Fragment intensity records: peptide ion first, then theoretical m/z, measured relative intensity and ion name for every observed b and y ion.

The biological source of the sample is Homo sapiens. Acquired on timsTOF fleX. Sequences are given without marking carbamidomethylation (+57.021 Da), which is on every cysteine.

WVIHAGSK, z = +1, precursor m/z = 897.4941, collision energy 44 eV
362.2034(49) y4
499.2623(69) y5
536.2980(23) b4
607.3351(68) b5
612.3464(100) y6
751.3886(61) b7

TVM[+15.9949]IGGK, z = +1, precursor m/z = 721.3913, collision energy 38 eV
261.1557(100) y3
348.1588(72) b3
374.2398(99) y4
461.2428(27) b4
575.2858(46) b6

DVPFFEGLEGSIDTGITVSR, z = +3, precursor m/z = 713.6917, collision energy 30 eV
361.2194(100) y3
462.2671(91) y4
575.3511(54) y5
632.3726(72) y6
733.4203(57) y7
792.3563(39) b7
848.4472(67) y8
905.4404(73) b8
1105.5848(23) y11
1234.6273(53) y12

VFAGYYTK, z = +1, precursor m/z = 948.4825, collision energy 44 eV
248.1605(100) y2
411.2238(82) y3
538.2660(59) b5
631.3086(71) y5
701.3293(10) b6
702.3457(45) y6
802.3770(49) b7
849.4141(55) y7

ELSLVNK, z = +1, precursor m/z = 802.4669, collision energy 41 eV
243.1339(93) b2
360.2242(66) y3
443.2500(63) b4
473.3082(57) y4
542.3184(58) b5
560.3402(100) y5
656.3614(69) b6
673.4243(24) y6

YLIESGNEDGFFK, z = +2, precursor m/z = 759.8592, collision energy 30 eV
277.1547(96) b2
390.2387(72) b3
498.2711(100) y4
519.2813(21) b4
606.3134(35) b5
613.2980(60) y5
663.3348(72) b6
742.3406(31) y6
777.3777(22) b7
856.3835(56) y7
913.4050(100) y8
1000.4371(64) y9
1021.4473(26) b9
1078.4688(41) b10
1129.4796(39) y10
1242.5637(59) y11
1372.6056(40) b12